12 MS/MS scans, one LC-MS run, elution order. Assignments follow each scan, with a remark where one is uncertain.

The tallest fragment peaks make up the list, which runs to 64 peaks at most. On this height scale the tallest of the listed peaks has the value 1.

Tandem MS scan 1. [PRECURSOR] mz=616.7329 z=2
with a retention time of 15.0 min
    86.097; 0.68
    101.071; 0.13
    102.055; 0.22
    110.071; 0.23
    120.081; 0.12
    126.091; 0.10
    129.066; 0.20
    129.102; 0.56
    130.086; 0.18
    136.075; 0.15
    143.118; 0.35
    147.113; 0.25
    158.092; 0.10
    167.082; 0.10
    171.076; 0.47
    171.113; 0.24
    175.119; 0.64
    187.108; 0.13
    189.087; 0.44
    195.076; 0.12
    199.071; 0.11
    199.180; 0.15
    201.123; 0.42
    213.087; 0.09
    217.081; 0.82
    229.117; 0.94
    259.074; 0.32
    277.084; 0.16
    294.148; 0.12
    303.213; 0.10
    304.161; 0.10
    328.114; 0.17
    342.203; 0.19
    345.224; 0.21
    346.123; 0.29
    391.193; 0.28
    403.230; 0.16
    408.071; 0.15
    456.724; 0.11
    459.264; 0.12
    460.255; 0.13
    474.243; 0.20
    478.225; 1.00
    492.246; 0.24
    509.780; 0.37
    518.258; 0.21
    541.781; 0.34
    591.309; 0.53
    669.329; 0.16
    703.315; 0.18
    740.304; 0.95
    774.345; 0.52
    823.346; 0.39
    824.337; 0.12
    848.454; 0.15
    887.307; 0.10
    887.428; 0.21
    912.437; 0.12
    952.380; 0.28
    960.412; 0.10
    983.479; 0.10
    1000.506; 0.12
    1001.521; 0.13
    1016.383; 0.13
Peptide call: TDEM[+15.9949]C[+45.9877]LSSER
How sure: 0.90
Alternative assignments: none
Source protein: Hemolectin, isoform A (Hml, Q9VU94)
Assigned peaks:
m/z 86.10: imm L/I
m/z 102.06: imm E
m/z 158.09: y1-NH3
m/z 175.12: y1
m/z 189.09: a2
m/z 199.07: b2-H2O
m/z 217.08: b2
m/z 304.16: y2
m/z 328.11: b3-H2O
m/z 346.12: b3
m/z 391.19: y3
m/z 478.23: y4
m/z 591.31: y5
m/z 740.30: y6
m/z 823.35: y7-CH4SO
m/z 952.38: y8-CH4SO
m/z 1016.38: y8

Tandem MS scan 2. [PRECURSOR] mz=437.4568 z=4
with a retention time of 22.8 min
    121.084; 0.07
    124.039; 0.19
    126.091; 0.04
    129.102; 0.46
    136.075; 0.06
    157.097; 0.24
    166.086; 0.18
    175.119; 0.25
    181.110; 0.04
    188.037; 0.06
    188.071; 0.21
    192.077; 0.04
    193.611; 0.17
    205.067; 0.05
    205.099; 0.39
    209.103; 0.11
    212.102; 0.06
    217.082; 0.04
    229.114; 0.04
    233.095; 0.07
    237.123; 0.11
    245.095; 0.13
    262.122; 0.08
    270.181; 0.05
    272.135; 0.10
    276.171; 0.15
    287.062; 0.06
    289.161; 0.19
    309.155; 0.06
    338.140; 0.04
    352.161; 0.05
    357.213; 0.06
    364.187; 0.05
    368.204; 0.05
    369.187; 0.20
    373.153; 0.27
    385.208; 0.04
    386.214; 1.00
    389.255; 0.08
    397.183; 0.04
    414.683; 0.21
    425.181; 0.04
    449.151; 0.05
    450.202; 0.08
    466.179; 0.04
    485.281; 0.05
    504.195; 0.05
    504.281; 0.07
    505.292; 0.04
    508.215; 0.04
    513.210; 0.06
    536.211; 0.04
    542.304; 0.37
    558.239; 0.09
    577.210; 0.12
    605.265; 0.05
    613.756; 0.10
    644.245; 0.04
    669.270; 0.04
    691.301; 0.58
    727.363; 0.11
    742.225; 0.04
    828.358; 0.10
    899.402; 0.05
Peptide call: FKLDQSEAHC[+45.9877]GVPNR
How sure: 0.90
Alternative assignments: none
Source protein: Larval serum protein 2 (Lsp2, Q24388)
Assigned peaks:
m/z 129.10: int(GV-CO)
m/z 157.10: int(GV)
m/z 175.12: y1
m/z 181.11: int(AH-CO)
m/z 193.61: y3^2
m/z 209.10: int(AH)
m/z 212.10: int(PN)
m/z 217.08: int(SE)
m/z 272.14: y2-NH3
m/z 276.17: b2
m/z 287.06: int(HC[+45.9877])
m/z 289.16: y2
m/z 357.21: int(KLD)
m/z 368.20: y3-H2O
m/z 369.19: y3-NH3
m/z 386.21: y3
m/z 389.26: b3
m/z 414.68: y7^2
m/z 425.18: int(SEAH)
m/z 450.20: y8^2
m/z 485.28: y4
m/z 504.28: b4
m/z 542.30: y5
m/z 558.24: y10^2
m/z 613.76: y11-NH3^2
m/z 691.30: y6
m/z 828.36: y7
m/z 899.40: y8

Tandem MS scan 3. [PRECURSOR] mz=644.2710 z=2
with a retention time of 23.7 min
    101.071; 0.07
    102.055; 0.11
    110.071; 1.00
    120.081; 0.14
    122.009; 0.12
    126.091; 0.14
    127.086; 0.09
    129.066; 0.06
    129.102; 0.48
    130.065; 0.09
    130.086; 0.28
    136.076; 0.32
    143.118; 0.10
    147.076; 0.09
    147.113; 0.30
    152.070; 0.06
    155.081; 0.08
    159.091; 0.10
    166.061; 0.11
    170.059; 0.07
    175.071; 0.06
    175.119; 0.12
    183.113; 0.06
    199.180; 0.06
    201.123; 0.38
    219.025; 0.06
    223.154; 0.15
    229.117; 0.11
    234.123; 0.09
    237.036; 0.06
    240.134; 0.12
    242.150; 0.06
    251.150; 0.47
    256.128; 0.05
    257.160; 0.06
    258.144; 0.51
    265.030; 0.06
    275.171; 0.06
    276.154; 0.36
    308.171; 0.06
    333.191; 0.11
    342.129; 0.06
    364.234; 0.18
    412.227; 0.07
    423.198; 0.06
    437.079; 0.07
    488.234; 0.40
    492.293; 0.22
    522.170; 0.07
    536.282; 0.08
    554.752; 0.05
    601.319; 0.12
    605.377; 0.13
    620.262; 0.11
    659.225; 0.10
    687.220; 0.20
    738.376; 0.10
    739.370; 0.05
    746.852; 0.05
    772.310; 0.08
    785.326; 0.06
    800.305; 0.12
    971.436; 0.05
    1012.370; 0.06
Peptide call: C[+45.9877]DDGLHLPDEK
How sure: 0.90
Alternative assignments: none
Source protein: Hemolectin (Hml, Q9U5D0)
Assigned peaks:
m/z 102.06: imm E
m/z 110.07: imm H
m/z 122.01: a1
m/z 129.10: y1-H2O
m/z 130.09: y1-NH3
m/z 147.11: y1
m/z 223.15: int(LH-CO)
m/z 237.04: a2
m/z 251.15: int(LH)
m/z 258.14: y2-H2O
m/z 265.03: b2
m/z 276.15: y2
m/z 308.17: int(GLH)
m/z 342.13: int(PDE)
m/z 364.23: int(LHL)
m/z 423.20: int(DGLH)
m/z 437.08: b4
m/z 488.23: y4
m/z 601.32: y5
m/z 659.23: a6
m/z 687.22: b6
m/z 738.38: y6
m/z 772.31: a7
m/z 800.31: b7

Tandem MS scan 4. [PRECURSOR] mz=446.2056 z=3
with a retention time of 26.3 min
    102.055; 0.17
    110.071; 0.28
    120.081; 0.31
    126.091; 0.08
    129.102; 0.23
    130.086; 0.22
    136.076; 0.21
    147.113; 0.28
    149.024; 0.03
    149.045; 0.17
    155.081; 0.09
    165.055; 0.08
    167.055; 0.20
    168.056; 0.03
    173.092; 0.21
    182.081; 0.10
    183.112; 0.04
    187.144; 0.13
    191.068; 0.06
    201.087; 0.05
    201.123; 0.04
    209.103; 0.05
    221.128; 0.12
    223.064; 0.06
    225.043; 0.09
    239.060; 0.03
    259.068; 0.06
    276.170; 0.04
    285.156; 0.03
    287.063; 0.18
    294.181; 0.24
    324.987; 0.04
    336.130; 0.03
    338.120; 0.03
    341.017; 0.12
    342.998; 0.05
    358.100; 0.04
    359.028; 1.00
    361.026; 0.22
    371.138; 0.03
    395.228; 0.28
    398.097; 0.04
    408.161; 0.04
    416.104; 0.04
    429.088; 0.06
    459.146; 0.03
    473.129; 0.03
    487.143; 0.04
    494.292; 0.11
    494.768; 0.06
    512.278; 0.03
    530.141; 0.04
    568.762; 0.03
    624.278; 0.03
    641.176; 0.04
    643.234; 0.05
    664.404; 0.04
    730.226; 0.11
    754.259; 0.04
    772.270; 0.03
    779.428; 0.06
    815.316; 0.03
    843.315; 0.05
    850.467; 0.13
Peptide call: AEC[+45.9877]HADGLVTFK
How sure: 0.90
Alternative assignments: none
Source protein: GEO09033p1 (BcDNA:LP01642, Q9VYV6)
Assigned peaks:
m/z 102.06: imm E
m/z 110.07: imm H
m/z 120.08: imm F
m/z 129.10: y1-H2O
m/z 130.09: y1-NH3
m/z 147.11: y1
m/z 173.09: a2
m/z 201.09: b2
m/z 276.17: y2-H2O
m/z 294.18: y2
m/z 358.10: int(C[+45.9877]HA)
m/z 395.23: y3
m/z 398.10: int(EC[+45.9877]H-H2O)
m/z 416.10: int(EC[+45.9877]H)
m/z 459.15: a4
m/z 473.13: int(C[+45.9877]HAD)
m/z 487.14: b4
m/z 494.29: y4
m/z 568.76: y10^2
m/z 624.28: y11-H2O^2
m/z 664.40: y6
m/z 730.23: b7
m/z 779.43: y7
m/z 815.32: a8
m/z 843.32: b8
m/z 850.47: y8

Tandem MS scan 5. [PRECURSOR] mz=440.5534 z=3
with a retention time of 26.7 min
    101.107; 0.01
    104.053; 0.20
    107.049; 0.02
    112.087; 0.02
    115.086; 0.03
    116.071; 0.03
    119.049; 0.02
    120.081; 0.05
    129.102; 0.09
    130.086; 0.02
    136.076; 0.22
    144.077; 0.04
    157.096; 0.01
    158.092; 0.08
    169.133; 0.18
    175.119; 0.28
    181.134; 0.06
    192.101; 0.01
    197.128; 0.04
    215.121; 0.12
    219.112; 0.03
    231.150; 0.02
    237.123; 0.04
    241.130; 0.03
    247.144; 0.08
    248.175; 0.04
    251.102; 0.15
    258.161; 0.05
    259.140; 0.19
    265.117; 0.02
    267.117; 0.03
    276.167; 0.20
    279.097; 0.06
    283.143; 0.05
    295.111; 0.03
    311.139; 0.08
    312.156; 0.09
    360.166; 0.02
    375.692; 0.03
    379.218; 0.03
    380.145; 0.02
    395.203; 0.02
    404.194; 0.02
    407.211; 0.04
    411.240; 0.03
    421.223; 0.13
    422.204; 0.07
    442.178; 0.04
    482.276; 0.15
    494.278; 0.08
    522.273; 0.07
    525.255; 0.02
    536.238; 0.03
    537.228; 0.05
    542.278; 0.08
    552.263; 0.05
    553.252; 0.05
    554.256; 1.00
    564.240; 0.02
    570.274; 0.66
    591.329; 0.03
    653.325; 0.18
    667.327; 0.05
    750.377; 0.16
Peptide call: KFYMPVDYTR
How sure: 0.99
Alternative assignments: none
PTMs: none
Intensity explained: 80%
Order not shown by the fragments: K1-F2, Y3-M4, D7-T9
Assigned peaks:
m/z 101.11: a1
m/z 104.05: imm M
m/z 112.09: imm R-NH3
m/z 120.08: imm F
m/z 136.08: imm Y
m/z 158.09: y1-NH3
m/z 169.13: int(PV-CO)
m/z 175.12: y1
m/z 197.13: int(PV)
m/z 237.12: int(YT-CO)
m/z 248.18: a2
m/z 251.10: int(DY-CO)
m/z 258.16: b2-H2O
m/z 259.14: b2-NH3
m/z 265.12: int(YT)
m/z 267.12: int(YM-CO)
m/z 276.17: b2
m/z 279.10: int(DY)
m/z 283.14: int(FY-CO)
m/z 295.11: int(YM)
m/z 311.14: int(FY)
m/z 312.16: int(PVD)
m/z 375.69: y6^2
m/z 380.15: int(DYT)
m/z 411.24: a3
m/z 421.22: b3-H2O
m/z 422.20: b3-NH3
m/z 442.18: int(FYM)
m/z 537.23: y4-NH3
m/z 542.28: a4
m/z 552.26: b4-H2O
m/z 553.25: b4-NH3
m/z 554.26: y4
m/z 570.27: b4
m/z 653.33: y5
m/z 667.33: b5
m/z 750.38: y6

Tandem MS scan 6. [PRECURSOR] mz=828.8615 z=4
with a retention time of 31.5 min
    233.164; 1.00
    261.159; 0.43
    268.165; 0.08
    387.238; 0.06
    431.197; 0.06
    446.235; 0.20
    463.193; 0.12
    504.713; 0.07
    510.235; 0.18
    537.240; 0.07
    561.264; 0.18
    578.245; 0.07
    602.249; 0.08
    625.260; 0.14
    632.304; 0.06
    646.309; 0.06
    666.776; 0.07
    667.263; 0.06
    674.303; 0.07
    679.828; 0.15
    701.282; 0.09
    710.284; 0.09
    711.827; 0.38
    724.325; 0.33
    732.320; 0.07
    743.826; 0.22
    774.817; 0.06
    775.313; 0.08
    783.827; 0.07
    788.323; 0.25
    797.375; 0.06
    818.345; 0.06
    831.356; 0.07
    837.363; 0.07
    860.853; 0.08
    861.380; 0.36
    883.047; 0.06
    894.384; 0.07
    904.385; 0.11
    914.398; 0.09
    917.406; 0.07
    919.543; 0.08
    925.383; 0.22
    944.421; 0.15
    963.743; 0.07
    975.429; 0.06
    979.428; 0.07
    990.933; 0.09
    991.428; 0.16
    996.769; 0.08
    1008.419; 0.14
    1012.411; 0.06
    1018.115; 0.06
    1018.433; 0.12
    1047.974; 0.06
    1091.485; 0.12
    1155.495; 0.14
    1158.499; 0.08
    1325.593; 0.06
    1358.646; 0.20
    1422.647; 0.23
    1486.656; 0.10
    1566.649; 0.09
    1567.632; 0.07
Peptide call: FIVNEGHHYGHGDESFPGLFM[Oxidation]HYDTSM[Oxidation]R
How sure: 0.85
Alternative assignments: anything else 0.15
PTMs: oxidation on M21 and oxidation on M27
Intensity explained: 61%
Source protein: Larval serum protein 2 (Lsp2, Q24388)
Order not shown by the fragments: F1-I2, V3-H11, G12-D13, E14-F16, P17-G18, L19-M21, T25-R28
Assigned peaks:
m/z 233.16: a2
m/z 261.16: b2
m/z 268.17: int(PGL)
m/z 431.20: b11^3
m/z 446.24: y4-CH4SO
m/z 463.19: y7^2
m/z 510.24: y4
m/z 561.26: y5-CH4SO
m/z 625.26: y5
m/z 646.31: b11^2
m/z 711.83: y12-CH4SO^2
m/z 724.33: y6-CH4SO
m/z 732.32: b13^2
m/z 743.83: y12^2
m/z 788.32: y6
m/z 831.36: b15-H2O^2
m/z 861.38: y7-CH4SO
m/z 925.38: y7
m/z 990.93: b18^2
m/z 991.43: b18^2 isotope
m/z 1008.42: y8-CH4SO
m/z 1325.59: y11-CH4SO
m/z 1422.65: y12-CH4SO
m/z 1486.66: y12

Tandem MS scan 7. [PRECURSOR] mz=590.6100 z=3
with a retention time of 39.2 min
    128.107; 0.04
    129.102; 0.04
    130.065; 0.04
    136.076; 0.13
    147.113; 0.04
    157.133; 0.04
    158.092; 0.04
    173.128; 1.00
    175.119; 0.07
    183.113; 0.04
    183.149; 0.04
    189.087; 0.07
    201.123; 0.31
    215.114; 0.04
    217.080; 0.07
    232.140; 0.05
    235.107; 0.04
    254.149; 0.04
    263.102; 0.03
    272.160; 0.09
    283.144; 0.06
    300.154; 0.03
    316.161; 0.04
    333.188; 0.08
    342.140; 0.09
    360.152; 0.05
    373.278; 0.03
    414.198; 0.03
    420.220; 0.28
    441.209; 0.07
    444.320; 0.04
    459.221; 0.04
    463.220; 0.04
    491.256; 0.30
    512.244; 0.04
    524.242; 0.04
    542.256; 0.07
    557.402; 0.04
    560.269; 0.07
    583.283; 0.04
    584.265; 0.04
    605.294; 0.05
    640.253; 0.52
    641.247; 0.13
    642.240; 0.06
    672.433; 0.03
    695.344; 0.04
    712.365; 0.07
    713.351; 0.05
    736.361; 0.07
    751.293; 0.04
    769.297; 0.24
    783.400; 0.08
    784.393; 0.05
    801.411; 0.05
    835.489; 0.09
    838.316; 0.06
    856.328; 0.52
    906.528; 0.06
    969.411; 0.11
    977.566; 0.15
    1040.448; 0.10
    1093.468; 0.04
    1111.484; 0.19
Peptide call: SLSGNTVAALSEC[+45.9877]ASTGR
How sure: 0.90
Alternative assignments: none
Assigned peaks:
m/z 158.09: y1-NH3
m/z 173.13: a2
m/z 175.12: y1
m/z 183.11: b2-H2O
m/z 189.09: int(ST)
m/z 201.12: b2
m/z 215.11: y2-NH3
m/z 217.08: int(SE)
m/z 232.14: y2
m/z 316.16: y3-NH3
m/z 333.19: y3
m/z 360.15: int(SGNT)
m/z 420.22: y4
m/z 441.21: b5-H2O
m/z 459.22: b5
m/z 491.26: y5
m/z 542.26: b6-H2O
m/z 560.27: b6
m/z 640.25: y6
m/z 712.37: b8-H2O
m/z 713.35: b8-NH3
m/z 751.29: y7-H2O
m/z 769.30: y7
m/z 783.40: b9-H2O
m/z 801.41: b9
m/z 838.32: y8-H2O
m/z 856.33: y8
m/z 969.41: y9
m/z 1040.45: y10
m/z 1093.47: y11-H2O
m/z 1111.48: y11
Likely interfering peptide: SIAAYDIALLK, 2+, precursor 589.34. Ions: y1 147.11, b3 272.16, y3 373.28, y4 444.32, y5 557.40, y6 672.43, y7 835.49, y8 906.53, y9 977.57

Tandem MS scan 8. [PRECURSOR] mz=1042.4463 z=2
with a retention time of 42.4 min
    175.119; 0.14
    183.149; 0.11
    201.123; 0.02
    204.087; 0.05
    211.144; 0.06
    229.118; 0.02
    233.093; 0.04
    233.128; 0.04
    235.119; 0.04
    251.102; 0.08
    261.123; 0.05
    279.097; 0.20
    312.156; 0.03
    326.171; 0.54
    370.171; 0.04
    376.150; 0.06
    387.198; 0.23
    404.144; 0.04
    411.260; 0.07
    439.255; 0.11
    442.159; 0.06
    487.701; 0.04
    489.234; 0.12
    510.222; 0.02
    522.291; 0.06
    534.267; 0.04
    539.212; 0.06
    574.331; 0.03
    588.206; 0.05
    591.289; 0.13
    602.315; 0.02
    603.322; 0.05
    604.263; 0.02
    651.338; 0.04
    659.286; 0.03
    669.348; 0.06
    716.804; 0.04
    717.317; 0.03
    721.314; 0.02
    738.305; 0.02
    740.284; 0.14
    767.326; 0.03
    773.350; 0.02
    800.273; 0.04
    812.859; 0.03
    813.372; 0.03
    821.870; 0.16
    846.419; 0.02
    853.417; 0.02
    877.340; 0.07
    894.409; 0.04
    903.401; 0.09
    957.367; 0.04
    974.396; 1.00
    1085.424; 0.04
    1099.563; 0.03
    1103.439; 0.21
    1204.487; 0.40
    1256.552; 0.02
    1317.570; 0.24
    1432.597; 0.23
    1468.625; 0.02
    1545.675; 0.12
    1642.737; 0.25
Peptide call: YDYPLDLTEPHC[+45.9877]GFPDR
How sure: 0.90
Alternative assignments: none
Source protein: Larval serum protein 1 alpha chain (Lsp1alpha, P11995)
Assigned peaks:
m/z 175.12: y1
m/z 183.15: int(PL-CO)
m/z 201.12: int(LD-CO)
m/z 211.14: int(PL)
m/z 229.12: int(LD)
m/z 233.13: int(YP-CO)
m/z 235.12: int(PH)
m/z 251.10: a2
m/z 261.12: int(YP)
m/z 279.10: b2
m/z 326.17: int(PLD)
m/z 370.17: y3-NH3
m/z 376.15: int(DYP)
m/z 387.20: y3
m/z 439.26: int(PLDL)
m/z 442.16: b3
m/z 487.70: y8^2
m/z 489.23: int(DYPL)
m/z 534.27: y4
m/z 539.21: b4
m/z 588.21: int(PHC[+45.9877]GF)
m/z 591.29: y5
m/z 659.29: y11^2
m/z 669.35: int(PLDLTE)
m/z 716.80: y12^2
m/z 738.31: b12-H2O^2
m/z 740.28: y6
m/z 767.33: b6
m/z 773.35: y13^2
m/z 812.86: y14-H2O^2
m/z 821.87: y14^2
m/z 877.34: y7
m/z 903.40: y15^2
m/z 957.37: y8-NH3
m/z 974.40: y8
m/z 1085.42: y9-H2O
m/z 1103.44: y9
m/z 1204.49: y10
m/z 1317.57: y11
m/z 1432.60: y12
m/z 1545.68: y13
m/z 1642.74: y14

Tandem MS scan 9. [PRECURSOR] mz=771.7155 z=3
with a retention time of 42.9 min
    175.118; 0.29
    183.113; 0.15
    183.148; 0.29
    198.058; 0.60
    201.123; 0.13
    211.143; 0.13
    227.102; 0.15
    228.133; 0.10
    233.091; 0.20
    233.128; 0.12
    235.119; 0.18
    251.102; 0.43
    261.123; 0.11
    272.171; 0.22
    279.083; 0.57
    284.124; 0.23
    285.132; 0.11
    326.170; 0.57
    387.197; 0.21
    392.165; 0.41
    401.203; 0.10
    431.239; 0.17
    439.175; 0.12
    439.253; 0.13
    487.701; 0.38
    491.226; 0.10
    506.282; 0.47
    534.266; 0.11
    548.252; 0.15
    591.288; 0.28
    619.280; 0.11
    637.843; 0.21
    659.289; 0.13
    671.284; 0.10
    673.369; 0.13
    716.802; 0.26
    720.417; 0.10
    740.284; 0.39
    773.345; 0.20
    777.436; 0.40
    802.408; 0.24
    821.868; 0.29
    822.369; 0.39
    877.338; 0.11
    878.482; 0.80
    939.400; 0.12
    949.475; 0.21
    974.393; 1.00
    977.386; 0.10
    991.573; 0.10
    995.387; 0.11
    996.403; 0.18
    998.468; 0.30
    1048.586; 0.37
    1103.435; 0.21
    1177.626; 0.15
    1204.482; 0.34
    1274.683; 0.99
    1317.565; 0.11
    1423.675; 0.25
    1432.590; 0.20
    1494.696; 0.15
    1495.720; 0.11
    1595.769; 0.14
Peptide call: M[+15.9949]MIVGAVTAC[+45.9877]PEGITGTLPHPR
How sure: 0.50
Alternative assignments: MM[+15.9949]IVGAVTAC[+45.9877]PEGITGTLPHPR 0.35
Source protein: Tequila, isoform G (teq, Q9VSU2)
Assigned peaks for the leading candidate:
m/z 175.12: y1
m/z 228.13: int(VGA)
m/z 272.17: y2
m/z 279.08: b2
m/z 284.12: int(PEG)
m/z 392.17: b3
m/z 401.20: int(EGIT)
m/z 506.28: y4
m/z 548.25: b5
m/z 637.84: y12^2
m/z 720.42: y6
m/z 777.44: y7
m/z 878.48: y8
m/z 991.57: y9
m/z 1048.59: y10
m/z 1177.63: y11
m/z 1274.68: y12
m/z 1423.68: y13
m/z 1494.70: y14
m/z 1595.77: y15

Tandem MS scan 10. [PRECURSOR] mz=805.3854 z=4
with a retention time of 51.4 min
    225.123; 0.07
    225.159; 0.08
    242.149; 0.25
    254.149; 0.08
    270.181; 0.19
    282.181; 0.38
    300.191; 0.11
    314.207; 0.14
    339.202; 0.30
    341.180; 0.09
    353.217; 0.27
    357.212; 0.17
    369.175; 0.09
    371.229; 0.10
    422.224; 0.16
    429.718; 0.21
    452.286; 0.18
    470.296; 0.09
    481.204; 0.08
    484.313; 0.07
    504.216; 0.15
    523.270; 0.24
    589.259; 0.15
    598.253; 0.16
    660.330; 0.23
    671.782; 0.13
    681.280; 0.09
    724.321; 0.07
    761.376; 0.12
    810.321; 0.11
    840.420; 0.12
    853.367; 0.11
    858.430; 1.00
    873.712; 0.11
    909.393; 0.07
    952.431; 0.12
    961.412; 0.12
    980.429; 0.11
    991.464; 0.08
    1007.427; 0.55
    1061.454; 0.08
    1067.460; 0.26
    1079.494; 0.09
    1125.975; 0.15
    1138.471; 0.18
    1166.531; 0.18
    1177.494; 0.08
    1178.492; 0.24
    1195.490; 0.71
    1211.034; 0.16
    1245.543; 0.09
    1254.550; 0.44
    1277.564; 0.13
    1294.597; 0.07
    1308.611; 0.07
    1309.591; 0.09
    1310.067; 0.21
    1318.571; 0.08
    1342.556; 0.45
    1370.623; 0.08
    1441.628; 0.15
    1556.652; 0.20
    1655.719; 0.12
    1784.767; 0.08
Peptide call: AVVSLLQSGIEAEHEVDVFGMC[+45.9877]PTHTSTSK
How sure: 0.90
Alternative assignments: none
Assigned peaks:
m/z 242.15: int(LQ)
m/z 270.18: b3
m/z 282.18: int(VSL-H2O)
m/z 300.19: int(VSL)
m/z 314.21: int(SLL)
m/z 339.20: b4-H2O
m/z 357.21: b4
m/z 422.22: y4
m/z 429.72: y8^2
m/z 452.29: b5-H2O
m/z 470.30: b5
m/z 481.20: int(HEVD)
m/z 504.22: y9^2
m/z 523.27: y5
m/z 598.25: y11^2
m/z 660.33: y6
m/z 671.78: y12^2
m/z 761.38: y7
m/z 840.42: y8-H2O
m/z 858.43: y8
m/z 961.41: y17^2
m/z 1007.43: y9
m/z 1061.45: y19^2
m/z 1125.98: y20^2
m/z 1138.47: y10
m/z 1195.49: y11
m/z 1211.03: y22^2
m/z 1245.54: y23-H2O^2
m/z 1254.55: y23^2
m/z 1310.07: y24-NH3^2
m/z 1318.57: y24^2
m/z 1342.56: y12
m/z 1441.63: y13
m/z 1556.65: y14
m/z 1655.72: y15
m/z 1784.77: y16

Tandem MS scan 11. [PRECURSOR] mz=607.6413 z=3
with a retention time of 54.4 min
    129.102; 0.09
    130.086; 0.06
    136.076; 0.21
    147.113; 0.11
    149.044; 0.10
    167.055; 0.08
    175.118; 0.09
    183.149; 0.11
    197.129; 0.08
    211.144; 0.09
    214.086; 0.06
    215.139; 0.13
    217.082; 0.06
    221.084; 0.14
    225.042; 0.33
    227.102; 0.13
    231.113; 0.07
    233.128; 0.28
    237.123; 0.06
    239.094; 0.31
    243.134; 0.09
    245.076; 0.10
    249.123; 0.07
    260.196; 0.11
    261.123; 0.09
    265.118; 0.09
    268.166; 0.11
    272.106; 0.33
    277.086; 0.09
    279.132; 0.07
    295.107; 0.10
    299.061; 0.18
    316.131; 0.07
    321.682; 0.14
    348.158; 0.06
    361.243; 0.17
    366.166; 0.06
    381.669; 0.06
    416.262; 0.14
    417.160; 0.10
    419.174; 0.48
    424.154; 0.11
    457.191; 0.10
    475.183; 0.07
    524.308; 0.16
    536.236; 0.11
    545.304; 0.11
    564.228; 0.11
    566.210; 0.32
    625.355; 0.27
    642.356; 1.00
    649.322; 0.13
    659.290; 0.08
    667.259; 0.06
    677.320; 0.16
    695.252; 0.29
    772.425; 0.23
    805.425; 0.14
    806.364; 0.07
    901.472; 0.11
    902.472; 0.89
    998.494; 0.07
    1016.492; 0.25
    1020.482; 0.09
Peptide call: IEPLGC[+45.9877]FLPYPEIQR
How sure: 0.90
Alternative assignments: none
Source protein: Hemolectin (Hml, Q9U5D0)
Assigned peaks:
m/z 136.08: imm Y
m/z 175.12: y1
m/z 215.14: a2
m/z 243.13: b2
m/z 268.17: int(PLG)
m/z 321.68: y5^2
m/z 416.26: y3
m/z 417.16: int(PLGC[+45.9877])
m/z 545.30: y4
m/z 564.23: int(PLGC[+45.9877]F)
m/z 642.36: y5
m/z 659.29: b6
m/z 805.43: y6
m/z 806.36: b7
m/z 902.47: y7
m/z 1016.49: b9

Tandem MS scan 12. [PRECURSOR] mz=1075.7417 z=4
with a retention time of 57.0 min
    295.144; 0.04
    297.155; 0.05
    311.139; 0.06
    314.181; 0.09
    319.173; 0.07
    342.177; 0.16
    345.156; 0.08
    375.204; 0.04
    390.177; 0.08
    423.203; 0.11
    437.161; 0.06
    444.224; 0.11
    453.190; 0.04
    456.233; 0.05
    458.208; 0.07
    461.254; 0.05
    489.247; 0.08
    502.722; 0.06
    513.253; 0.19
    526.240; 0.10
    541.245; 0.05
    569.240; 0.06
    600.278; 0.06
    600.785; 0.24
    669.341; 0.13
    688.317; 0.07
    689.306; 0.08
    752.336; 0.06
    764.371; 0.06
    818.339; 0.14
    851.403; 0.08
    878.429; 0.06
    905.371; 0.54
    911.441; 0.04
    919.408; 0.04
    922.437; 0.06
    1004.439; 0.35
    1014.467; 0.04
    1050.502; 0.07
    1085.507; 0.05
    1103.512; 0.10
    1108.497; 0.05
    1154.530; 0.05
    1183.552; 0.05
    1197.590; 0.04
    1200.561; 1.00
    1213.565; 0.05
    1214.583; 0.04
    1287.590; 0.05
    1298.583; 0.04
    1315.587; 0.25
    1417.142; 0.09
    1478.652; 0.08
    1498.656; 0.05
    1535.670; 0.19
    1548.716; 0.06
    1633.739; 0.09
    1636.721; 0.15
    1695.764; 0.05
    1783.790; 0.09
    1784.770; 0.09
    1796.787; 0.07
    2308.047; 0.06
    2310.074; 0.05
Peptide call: GGQVFQFFYMVYPYHQPEVAQFTGYDPVVSC[+45.9877]GVGHGSR
How sure: 0.90
Alternative assignments: none
Source protein: Larval serum protein 2 (Lsp2, Q24388)
Assigned peaks:
m/z 295.14: int(FF)
m/z 311.14: int(FY)
m/z 314.18: a4
m/z 319.17: y3
m/z 342.18: b4
m/z 375.20: int(QVF)
m/z 423.20: int(FQF)
m/z 453.19: y9^2
m/z 456.23: y4
m/z 458.21: int(FFY)
m/z 461.25: a5
m/z 489.25: b5
m/z 502.72: y10^2
m/z 513.25: y5
m/z 526.24: int(PYHQ)
m/z 541.25: int(FYMV)
m/z 600.28: b6-NH3
m/z 600.79: y12^2
m/z 669.34: y7
m/z 752.34: int(PYHQPE)
m/z 764.37: b7
m/z 818.34: y8
m/z 905.37: y9
m/z 911.44: b8
m/z 1004.44: y10
m/z 1085.51: y11-H2O
m/z 1103.51: y11
m/z 1154.53: y22^2
m/z 1200.56: y12
m/z 1287.59: b11-NH3
m/z 1315.59: y13
m/z 1417.14: y26^2
m/z 1478.65: y14
m/z 1535.67: y15
m/z 1636.72: y16
m/z 1783.79: y17
m/z 2308.05: y22

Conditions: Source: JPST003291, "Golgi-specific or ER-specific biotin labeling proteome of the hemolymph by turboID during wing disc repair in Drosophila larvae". Source organism: Drosophila melanogaster. Recorded for this sample: material: larval hemolymph; genotype: fat body Mgat2-V5-TurboID (Golgi-targeted); treatment: wing disc ablation. Peptides were produced with trypsin as the protease. Setup: Q Exactive, HCD.